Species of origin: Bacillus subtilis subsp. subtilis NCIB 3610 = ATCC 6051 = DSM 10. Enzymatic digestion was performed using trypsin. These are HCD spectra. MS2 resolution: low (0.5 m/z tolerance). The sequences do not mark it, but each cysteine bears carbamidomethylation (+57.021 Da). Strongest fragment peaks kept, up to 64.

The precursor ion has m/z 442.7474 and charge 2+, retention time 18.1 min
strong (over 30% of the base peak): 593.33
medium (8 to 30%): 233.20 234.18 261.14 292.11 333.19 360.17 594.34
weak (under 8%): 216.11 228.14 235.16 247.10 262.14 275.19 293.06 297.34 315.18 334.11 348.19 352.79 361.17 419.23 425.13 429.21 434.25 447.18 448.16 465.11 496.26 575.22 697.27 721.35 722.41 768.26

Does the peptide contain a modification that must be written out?
No reportable modification.

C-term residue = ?
K = lysine.

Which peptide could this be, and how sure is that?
{"YKPYVSK": 0.99}

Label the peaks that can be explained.
216.11 y2-H2O
234.18 y2
275.19 b2-NH3
292.11 b2
297.34 y5++
333.19 y3
496.26 y4
575.22 y5-H2O
593.33 y5
594.34 y5 isotope

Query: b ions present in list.
b2.

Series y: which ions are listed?
y2, y3, y4 and y5.

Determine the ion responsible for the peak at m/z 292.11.
That peak, m/z 292.11, is b2: the first 2 residues (YK), charge 1+.